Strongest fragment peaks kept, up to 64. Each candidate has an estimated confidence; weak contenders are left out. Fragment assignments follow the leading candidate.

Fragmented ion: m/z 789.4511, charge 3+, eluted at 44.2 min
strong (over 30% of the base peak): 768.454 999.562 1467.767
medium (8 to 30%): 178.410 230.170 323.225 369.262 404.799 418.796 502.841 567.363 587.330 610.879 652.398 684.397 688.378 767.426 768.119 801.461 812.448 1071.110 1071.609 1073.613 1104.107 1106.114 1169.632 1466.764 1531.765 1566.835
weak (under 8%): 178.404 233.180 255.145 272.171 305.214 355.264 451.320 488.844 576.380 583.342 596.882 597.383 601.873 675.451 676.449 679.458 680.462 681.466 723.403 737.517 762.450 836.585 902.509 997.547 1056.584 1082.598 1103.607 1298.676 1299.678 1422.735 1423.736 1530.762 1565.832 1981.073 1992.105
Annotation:
272.171	y2 +PR
587.330	y5 +PAF
688.378	y6 +T
801.461	y7 +L
902.509	y8 +T
999.562	y9 +P
1530.762	y14
737.517	b1 +(+304.21)-K(+304.21)
369.262	b1++
836.585	b2 +V
418.796	b2++
502.841	b4++ +PA
567.363	b5++ +E
610.879	b6++ +S
684.397	b7++ +M(+15.99)
255.145	y2-NH3
1082.598	y10-CH4SO
1169.632	y11-CH4SO
1298.676	y12-CH4SO
1466.764	y14-CH4SO
1565.832	y15-CH4SO
601.873	b6-H2O++
768.119	precursor-CH4SO+++
305.214	intact tag
1299.678	y12-CH4SO 13C
1467.767	y14-CH4SO 13C
1531.765	y14 13C
1566.835	y15-CH4SO 13C
Peptide call: (+304.21)-K(+304.21)VPAESM(+15.99)PTLTPAFPR
Assignment confidence: very strong
PTMs: a TMTpro tag on the N-terminus, a TMTpro tag on K1 and oxidation on M7 | Intensity explained: 49% | Bonds covered: 11 of 15 | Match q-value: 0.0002 | Protein match: Lysine-specific demethylase 3B (KDM3B, Q7LBC6) | Organism: Homo sapiens | Precursor neutral mass: 2365.331 Da | Order not fixed by the main ion series: P3-A4, P12-F14, P15-R16

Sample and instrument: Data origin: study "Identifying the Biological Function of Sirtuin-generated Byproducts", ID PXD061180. Sample source (organism): Homo sapiens. Proteins were digested with trypsin. Spectra were recorded on Orbitrap Fusion Lumos using HCD fragmentation.